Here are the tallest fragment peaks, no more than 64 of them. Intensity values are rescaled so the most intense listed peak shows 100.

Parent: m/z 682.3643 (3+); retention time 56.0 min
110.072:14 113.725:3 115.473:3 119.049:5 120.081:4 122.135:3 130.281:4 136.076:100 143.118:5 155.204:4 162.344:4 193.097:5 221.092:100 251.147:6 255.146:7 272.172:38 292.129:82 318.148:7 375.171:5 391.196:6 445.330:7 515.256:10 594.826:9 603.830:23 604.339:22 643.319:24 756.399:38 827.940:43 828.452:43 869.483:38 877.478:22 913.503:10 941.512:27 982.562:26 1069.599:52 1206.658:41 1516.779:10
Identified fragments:
y(2) +PR 272.172
y(4) +NE 515.256
y(5) +Q 643.319
y(6) +I 756.399
y(7) +I 869.483
y(8) +L 982.562
y(9) +S 1069.599
y(10) +H 1206.658
y(10)++ 603.830
y(14)++ 827.940
y(15)++ +V 877.478
y(17)++ +GA 941.512
b(2) +YG 221.092
b(3) +A 292.129
b(4) +V 391.196
y(2)-NH3 255.146
y(10)-H2O++ 594.826
a(2) 193.097
imm. H 110.072
imm. F 120.081
imm. Y 136.076
Candidate sequences:
1. YGAVTSFLHSLIIQNEPR, firm, 99%
Mods: none
Precursor error: -1.5 ppm
Explained intensity: 83%
Protein: F-box only protein 4 (FBXO4, Q9UKT5)
Protein positions: 161-178
Neutral mass: 2044.071 Da
Order not shown by the fragments: T5-L8, N15-E16, P17-R18

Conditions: Taxonomy: Homo sapiens. For these spectra the fragmentation method was HCD.